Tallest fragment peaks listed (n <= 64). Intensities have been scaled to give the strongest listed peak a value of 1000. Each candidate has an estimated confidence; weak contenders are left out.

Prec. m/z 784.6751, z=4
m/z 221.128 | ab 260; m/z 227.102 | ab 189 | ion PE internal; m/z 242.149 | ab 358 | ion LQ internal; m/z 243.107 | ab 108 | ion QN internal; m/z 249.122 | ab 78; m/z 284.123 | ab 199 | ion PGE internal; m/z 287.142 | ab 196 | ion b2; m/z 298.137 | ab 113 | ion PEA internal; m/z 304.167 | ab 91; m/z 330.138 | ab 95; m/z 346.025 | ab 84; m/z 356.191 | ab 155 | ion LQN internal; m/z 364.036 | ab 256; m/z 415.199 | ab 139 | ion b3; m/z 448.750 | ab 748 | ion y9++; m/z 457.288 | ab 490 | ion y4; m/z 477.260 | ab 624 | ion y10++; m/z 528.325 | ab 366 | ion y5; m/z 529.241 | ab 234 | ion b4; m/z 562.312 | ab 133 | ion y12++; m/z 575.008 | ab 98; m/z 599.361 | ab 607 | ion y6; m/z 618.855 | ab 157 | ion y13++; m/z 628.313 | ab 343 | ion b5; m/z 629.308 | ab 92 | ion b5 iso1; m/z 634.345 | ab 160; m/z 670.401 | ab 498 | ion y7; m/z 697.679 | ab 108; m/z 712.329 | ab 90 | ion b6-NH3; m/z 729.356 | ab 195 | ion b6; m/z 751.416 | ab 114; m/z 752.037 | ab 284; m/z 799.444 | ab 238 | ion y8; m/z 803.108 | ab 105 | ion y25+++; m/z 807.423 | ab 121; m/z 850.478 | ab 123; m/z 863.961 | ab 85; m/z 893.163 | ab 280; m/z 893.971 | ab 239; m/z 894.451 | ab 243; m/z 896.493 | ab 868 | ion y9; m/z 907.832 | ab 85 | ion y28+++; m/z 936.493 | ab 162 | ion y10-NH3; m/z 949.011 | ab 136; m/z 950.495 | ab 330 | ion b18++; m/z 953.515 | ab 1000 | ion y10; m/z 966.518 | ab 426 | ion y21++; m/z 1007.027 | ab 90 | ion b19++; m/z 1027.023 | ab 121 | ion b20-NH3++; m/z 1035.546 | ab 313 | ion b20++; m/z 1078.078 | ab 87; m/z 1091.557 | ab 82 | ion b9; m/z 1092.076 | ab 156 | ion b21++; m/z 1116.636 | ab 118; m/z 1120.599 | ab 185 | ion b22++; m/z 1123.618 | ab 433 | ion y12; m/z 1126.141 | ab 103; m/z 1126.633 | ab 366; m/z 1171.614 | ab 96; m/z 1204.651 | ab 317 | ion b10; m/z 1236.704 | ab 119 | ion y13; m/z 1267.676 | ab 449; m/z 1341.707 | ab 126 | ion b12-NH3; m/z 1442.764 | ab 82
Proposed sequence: [Acetyl]-MLQNVTPHKLPGEGNAGLLGLGPEAAAPGKR
Estimated probability: 0.99
Mods: acetylation on the N-terminus; Molecular formula: C137H227N41O41S; Intensity explained: 73%; Backbone bonds with an ion: 17 of 30; Stretches of unproven order: M1-L2, P7-K9, P11-L18, P28-R31

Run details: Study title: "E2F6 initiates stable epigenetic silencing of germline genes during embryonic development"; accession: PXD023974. The sample was prepared from Mus musculus. Sample conditions: strain: E14TG2a embryonic stem cells; material: nuclear extract; genotype: 3xHA-E2F6 expressing; treatment: anti-HA immunoprecipitation. Mass spectrometer used: Q Exactive Plus.